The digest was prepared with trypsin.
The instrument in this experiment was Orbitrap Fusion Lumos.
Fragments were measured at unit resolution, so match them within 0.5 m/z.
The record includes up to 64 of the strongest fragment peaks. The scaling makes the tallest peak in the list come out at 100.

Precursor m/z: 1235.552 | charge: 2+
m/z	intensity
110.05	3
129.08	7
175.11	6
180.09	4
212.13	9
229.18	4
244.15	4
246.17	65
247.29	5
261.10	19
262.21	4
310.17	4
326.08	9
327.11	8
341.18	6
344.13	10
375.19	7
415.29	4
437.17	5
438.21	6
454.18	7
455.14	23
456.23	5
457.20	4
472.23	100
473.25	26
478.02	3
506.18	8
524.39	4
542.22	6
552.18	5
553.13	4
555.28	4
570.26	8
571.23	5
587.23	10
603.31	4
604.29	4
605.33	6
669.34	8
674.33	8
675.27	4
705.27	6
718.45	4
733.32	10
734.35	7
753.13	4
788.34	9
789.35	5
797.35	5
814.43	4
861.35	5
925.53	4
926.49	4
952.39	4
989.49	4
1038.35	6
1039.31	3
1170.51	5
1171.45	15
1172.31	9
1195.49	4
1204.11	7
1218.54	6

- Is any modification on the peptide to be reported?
  Yes (oxidation on M2).

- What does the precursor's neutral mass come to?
  2469.089 Da; that is (m/z − 1.00728) times 2.

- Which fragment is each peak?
  375.19 [y_3 +NNK], 472.23 [y_4 +P], 587.23 [y_5 +D], 674.33 [y_6 +S], 788.34 [y_7 +N], 1038.35 [y_9 +SY], 570.26 [b_5], 733.32 [b_6 +Y], 861.35 [b_7 +Q], 989.49 [b_8 +Q], 129.08 [y_1-18], 244.15 [y_2-17], 454.18 [y_4-18], 455.14 [y_4-17], 415.29 [b_4-18], 552.18 [b_5-18], 542.22 [a_5], 705.27 [a_6], 261.10 [y_2 or b_2], 110.05 [immonium H], 456.23 [y_4-17 13C], 473.25 [y_4 13C], 675.27 [y_6 13C], 789.35 [y_7 13C], 1039.31 [y_9 13C]

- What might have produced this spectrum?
  LM[Oxidation]ATHYQQTNLDSYNSDPNNK
Estimated probability: 99%